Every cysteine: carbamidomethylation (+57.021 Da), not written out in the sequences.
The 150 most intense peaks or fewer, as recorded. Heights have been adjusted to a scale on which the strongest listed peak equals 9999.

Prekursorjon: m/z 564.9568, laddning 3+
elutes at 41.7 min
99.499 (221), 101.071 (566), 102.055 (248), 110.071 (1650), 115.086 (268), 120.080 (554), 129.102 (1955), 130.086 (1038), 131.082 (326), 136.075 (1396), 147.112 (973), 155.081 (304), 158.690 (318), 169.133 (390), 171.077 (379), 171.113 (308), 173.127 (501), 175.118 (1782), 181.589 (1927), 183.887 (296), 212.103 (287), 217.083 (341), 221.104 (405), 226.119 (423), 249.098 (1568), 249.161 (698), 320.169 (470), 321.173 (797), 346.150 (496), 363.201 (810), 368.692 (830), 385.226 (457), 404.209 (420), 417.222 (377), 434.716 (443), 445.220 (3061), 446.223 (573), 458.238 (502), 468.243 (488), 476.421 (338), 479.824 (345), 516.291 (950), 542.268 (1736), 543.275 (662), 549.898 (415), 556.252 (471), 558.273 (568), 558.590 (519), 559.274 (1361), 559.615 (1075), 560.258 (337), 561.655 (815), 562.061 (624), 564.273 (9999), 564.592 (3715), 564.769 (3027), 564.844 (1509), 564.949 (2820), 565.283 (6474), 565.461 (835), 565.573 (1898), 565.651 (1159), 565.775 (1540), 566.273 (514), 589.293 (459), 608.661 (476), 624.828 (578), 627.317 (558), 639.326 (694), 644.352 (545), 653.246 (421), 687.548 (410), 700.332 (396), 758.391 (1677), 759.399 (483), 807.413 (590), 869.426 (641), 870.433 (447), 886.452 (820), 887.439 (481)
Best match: [Gln->pyro-Glu]-QHPVPPPAQNQNQVR
ID confidence: 99%
Other candidates: -
Theoretical neutral mass: 1691.8492 Da | Precursor error: -0.4 ppm | Bond coverage: 11 of 14 | Protein: Zyxin (ZYX, Q15942) | Observed mass: 1691.849 Da | Order taken from the database: Q1-H2, N12-V14
Peak labels: 175.118 = y1 | 516.291 = y4 | 644.352 = y5 | 758.391 = y6 | 886.452 = y7 | 624.828 = y11^2 | 249.098 = b2 | 346.150 = b3 | 445.220 = b4 | 542.268 = b5 | 639.326 = b6 | 320.169 = b6^2 | 368.692 = b7^2 | 807.413 = b8 | 404.209 = b8^2 | 468.243 = b9^2 | 589.293 = b11^2 | 385.226 = y3-NH3 | 627.317 = y5-NH3 | 869.426 = y7-NH3 | 221.104 = a2 | 417.222 = a4 | 559.274 = prec-NH3^3 | 363.201 = internal-PPPA | 101.071 = imm(Q) | 110.071 = imm(H) | 446.223 = b4 M+1 | 543.275 = b5 M+1 | 759.399 = y6 M+1 | 870.433 = y7-NH3 M+1

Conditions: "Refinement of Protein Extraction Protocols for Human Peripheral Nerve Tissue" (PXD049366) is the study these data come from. This sample is of Homo sapiens origin. Sample details: material: sural nerve tissue, fresh frozen; extract: RIPA buffer then 8 M urea, Bullet Blender; dose: 4700 µg tissue. The proteins underwent trypsin digestion. How were the spectra acquired? On Orbitrap Eclipse, using HCD.